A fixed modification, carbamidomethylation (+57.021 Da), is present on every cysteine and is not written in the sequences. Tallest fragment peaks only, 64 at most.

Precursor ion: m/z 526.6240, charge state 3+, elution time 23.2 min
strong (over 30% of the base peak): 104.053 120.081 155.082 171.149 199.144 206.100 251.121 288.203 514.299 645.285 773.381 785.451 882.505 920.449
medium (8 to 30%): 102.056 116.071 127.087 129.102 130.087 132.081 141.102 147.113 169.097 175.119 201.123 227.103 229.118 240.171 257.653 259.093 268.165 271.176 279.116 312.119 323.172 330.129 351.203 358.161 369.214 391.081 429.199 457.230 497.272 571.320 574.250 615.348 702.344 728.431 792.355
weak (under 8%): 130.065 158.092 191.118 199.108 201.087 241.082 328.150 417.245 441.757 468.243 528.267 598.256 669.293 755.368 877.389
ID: VVEEAPAPGITPEIR
Certainty: very high, 99%
Close rivals: none close
Molecular formula: C70H116N18O23; Mass error: +2.6 ppm; Intensity explained: 40%; Bond coverage: 11 of 14; Order not shown by the fragments: P6-A7
Identified fragments: 175.12 (y1); 288.20 (y2); 417.25 (y3); 514.30 (y4); 257.65 (y4^2); 615.35 (y5); 728.43 (y6); 785.45 (y7); 882.51 (y8); 441.76 (y8^2); 199.14 (b2); 457.23 (b4); 528.27 (b5); 158.09 (y1-NH3); 271.18 (y2-NH3); 497.27 (y4-NH3); 171.15 (a2); 268.17 (PGI internal); 312.12 (EEA-H2O internal); 323.17 (PAPG internal); 328.15 (TPE internal); 330.13 (EEA internal); 358.16 (VEE internal); 369.21 (PGIT internal); 429.20 (VEEA internal); 102.06 (imm E)

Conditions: Proteolysis was carried out with trypsin. MS instrument: Q Exactive.